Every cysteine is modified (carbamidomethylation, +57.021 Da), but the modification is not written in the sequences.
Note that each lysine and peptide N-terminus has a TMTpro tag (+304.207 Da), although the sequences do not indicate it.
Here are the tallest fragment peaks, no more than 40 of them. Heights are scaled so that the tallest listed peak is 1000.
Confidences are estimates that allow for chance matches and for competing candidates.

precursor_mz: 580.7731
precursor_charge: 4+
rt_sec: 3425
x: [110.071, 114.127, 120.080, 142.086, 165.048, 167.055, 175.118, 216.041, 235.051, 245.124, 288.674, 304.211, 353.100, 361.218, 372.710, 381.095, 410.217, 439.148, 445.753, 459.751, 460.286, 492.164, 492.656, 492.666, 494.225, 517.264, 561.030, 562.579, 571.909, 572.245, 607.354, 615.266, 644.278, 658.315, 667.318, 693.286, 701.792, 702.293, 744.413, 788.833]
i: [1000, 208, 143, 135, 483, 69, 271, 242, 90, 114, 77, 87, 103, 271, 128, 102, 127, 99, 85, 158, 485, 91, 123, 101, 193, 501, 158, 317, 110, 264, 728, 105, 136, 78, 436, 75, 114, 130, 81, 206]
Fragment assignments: 110.071 -> imm H | 120.080 -> imm F | 175.118 -> y1 | 216.041 -> imm Y(ph) | 245.124 -> y2-NH3 | 288.674 -> b2++ | 353.100 -> int Y[Phospho]H-CO | 361.218 -> y3 | 372.710 -> y6++ | 381.095 -> int Y[Phospho]H | 410.217 -> b4++ | 459.751 -> b5++ | 460.286 -> y4 | 494.225 -> y7++ | 517.264 -> b6++ | 571.909 -> b11+++ | 607.354 -> y5 | 644.278 -> y10++ | 658.315 -> b9-H2O++ | 667.318 -> b9++ | 701.792 -> y11++ | 702.293 -> y11++ iso1 | 744.413 -> y6 | 788.833 -> b10++
Candidate: RDNEVDGQDY[Phospho]HFVVSR (confidence 0.99)
Molecular formula: C90[13C]7H148N27[15N]2O35P; Theoretical neutral mass: 2319.0606 Da; Precursor error: +1.2 ppm; Explained intensity: 70%; Species: Homo sapiens

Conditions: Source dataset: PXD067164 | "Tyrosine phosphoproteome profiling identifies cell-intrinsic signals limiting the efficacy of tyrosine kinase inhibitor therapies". The origin of the sample is Homo sapiens. Sample conditions: material: cultured cancer cells; medium: RPMI-1640 with 10% FBS; extract: phosphotyrosine peptide immunoprecipitation then Fe-NTA enrichment. The protease used was trypsin. Tandem mass spectra were obtained on Orbitrap Exploris 480 by means of HCD fragmentation.